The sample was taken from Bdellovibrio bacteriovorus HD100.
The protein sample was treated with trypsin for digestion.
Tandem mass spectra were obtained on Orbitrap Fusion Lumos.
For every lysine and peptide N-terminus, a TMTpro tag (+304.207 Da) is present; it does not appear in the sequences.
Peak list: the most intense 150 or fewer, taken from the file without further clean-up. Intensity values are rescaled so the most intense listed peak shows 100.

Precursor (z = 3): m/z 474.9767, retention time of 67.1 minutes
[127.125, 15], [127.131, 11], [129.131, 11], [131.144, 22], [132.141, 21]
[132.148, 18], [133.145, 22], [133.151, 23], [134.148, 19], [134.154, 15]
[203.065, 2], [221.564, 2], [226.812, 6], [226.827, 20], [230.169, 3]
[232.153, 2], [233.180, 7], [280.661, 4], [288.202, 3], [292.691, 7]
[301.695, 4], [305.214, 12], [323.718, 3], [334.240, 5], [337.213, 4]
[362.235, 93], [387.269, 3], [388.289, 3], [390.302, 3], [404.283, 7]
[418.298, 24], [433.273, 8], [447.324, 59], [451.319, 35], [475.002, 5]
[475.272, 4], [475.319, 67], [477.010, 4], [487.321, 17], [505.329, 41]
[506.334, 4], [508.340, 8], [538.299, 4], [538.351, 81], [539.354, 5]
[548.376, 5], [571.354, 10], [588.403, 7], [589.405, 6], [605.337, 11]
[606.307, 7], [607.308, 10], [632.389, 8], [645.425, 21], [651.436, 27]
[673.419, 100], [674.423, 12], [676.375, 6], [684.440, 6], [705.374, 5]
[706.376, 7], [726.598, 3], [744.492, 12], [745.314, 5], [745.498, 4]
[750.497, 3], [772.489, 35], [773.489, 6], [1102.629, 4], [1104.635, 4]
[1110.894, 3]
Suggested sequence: ISPAVLSK 0.99
Calculated mass: 1421.9103 Da
Intensity explained: 58%
Cleavages seen: 6 of 7
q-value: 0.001
Protein: S-adenosylmethionine-dependent methyltransferase domain-containing protein (Bd3615, Q6MHD5)
Protein positions: 269-276
Protein's organism: Bdellovibrio bacteriovorus
Neutral mass: 1421.908 Da
Order not shown by the fragments: P3-A4
Labelled peaks: 127.125 reporter ion, 127.131 reporter ion, 129.131 reporter ion, 131.144 reporter ion, 132.141 reporter ion, 132.148 reporter ion, 133.145 reporter ion, 133.151 reporter ion, 134.148 reporter ion, 134.154 reporter ion, 305.214 intact tag, 390.302 a1, 418.298 b1, 451.319 y1, 487.321 b2-H2O, 505.329 b2, 506.334 b2 iso1, 538.351 y2, 539.354 y2 iso1, 645.425 a4, 651.436 y3, 673.419 b4, 674.423 b4 iso1, 744.492 a5, 745.498 a5 iso1, 750.497 y4, 772.489 b5, 773.489 b5 iso1